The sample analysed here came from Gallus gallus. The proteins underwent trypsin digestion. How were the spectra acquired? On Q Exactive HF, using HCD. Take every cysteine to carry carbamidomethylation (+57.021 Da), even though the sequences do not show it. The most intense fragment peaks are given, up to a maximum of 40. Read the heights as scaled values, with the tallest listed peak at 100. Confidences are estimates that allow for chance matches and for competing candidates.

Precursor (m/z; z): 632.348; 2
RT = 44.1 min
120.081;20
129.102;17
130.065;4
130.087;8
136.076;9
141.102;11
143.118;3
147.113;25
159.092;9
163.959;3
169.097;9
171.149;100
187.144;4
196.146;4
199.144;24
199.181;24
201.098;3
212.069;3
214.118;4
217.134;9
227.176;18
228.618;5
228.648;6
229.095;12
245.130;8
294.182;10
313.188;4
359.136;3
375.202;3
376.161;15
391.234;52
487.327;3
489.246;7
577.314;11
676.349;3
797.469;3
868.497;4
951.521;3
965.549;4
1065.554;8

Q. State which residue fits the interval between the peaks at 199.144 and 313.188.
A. The gap amounts to 114.044; the matching residue is asparagine (N) at residue mass 114.043.

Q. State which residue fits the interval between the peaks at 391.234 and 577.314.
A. The interval measures 186.080 and matches tryptophan (W), residue mass 186.079.

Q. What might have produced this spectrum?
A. VVNNFLWPFK (prob. 0.99)

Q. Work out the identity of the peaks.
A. 120.081: immonium F | 129.102: y1-H2O | 130.087: y1-NH3 | 147.113: y1 | 159.092: immonium W | 171.149: a2 | 199.144: b2 | 201.098: int NN-CO | 214.118: int VN | 217.134: int PF-CO | 229.095: int NN | 245.130: int PF | 294.182: y2 | 313.188: b3 | 375.202: int NFL | 376.161: int NNF | 391.234: y3 | 489.246: int NNFL | 577.314: y4 | 1065.554: y8

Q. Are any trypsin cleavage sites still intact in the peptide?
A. No missed cleavages.

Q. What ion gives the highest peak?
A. Peak m/z 171.149 -> a2: the first 2 residues (VV), charge 1+, minus CO.

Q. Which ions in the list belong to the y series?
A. y1, y2, y3, y4 and y8.